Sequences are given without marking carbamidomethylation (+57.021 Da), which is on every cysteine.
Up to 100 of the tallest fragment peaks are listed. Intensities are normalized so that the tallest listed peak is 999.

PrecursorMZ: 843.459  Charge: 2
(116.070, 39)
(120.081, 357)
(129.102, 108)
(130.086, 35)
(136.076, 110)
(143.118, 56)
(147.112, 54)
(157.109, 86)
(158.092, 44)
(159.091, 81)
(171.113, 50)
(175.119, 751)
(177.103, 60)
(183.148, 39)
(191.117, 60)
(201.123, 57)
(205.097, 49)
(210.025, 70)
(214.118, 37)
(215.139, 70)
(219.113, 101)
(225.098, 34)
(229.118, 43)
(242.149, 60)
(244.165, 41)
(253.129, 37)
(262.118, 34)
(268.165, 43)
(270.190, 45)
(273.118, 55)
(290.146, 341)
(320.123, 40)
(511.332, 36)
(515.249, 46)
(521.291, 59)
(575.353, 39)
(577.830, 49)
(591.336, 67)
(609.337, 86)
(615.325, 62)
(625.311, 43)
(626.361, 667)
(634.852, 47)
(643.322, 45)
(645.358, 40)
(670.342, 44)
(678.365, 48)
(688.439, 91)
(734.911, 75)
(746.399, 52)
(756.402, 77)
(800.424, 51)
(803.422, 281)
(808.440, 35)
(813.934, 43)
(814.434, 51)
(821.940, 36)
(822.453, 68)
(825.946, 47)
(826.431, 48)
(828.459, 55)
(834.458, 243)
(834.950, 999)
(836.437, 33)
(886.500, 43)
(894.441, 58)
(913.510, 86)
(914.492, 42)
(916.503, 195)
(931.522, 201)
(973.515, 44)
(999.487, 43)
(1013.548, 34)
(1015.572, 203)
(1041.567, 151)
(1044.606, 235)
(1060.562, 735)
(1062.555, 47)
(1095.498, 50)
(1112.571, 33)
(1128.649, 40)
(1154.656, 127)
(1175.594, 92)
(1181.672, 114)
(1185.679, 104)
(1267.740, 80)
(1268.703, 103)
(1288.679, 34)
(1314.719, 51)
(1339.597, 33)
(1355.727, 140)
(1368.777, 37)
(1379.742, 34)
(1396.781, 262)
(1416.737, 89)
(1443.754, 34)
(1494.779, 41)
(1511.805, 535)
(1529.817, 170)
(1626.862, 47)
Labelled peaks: y1+ 175.119 | y2+ 290.146 | y5+ 645.358 | y7+ 886.500 | y9+ 1060.562 | y10+ 1175.594 | y11+ 1288.679 | y13+ 1416.737 | y14+ 1529.817 | b2+ 270.190 | b5+ 511.332 | b6+ 626.361 | b8+ 800.424 | b9+ 913.510 | b10+ 1041.567 | b10++ 521.291 | b11+ 1154.656 | b11++ 577.830 | b12+ 1267.740 | b13+ 1396.781 | b14+ 1511.805 | b14++ 756.402 | y1-H2O+ 157.109 | y1-NH3+ 158.092 | y2-NH3+ 273.118 | y4-NH3+ 515.249 | b6-NH3+ 609.337 | b13-NH3+ 1379.742 | b14-NH3+ 1494.779 | a13+ 1368.777 | p-H2O++ 834.458 | p-NH3++ 834.950 | internal LG-CO 143.118 | internal LG 171.113 | internal SL 201.123 | internal LN(+0.98) 229.118 | internal LQ 242.149
Peptide: RLGALN(+0.98)SSLQLLEDR
Conf.: 99%
Monoisotopic mass: 1684.9108 Da; Bond coverage: 12 of 14; Species: Homo sapiens; Order not fixed by the main ion series: G3-A4
Likely co-fragmented peptide: AFLSSHLQDLSTIVR [z=2] - b2+ 219.113 | y5+ 575.353 | b6+ 643.322 | y6+ 688.439 | y8+ 931.522 | b9+ 999.487 | y9+ 1044.606 | b10+ 1112.571 | y11+ 1268.703 | y12+ 1355.727

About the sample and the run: Sampled organism(s): Homo sapiens. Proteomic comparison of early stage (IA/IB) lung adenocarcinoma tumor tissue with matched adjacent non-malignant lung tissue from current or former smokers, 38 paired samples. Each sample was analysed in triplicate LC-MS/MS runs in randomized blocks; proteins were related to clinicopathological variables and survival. Proteins were digested with trypsin. Acquired with HCD fragmentation.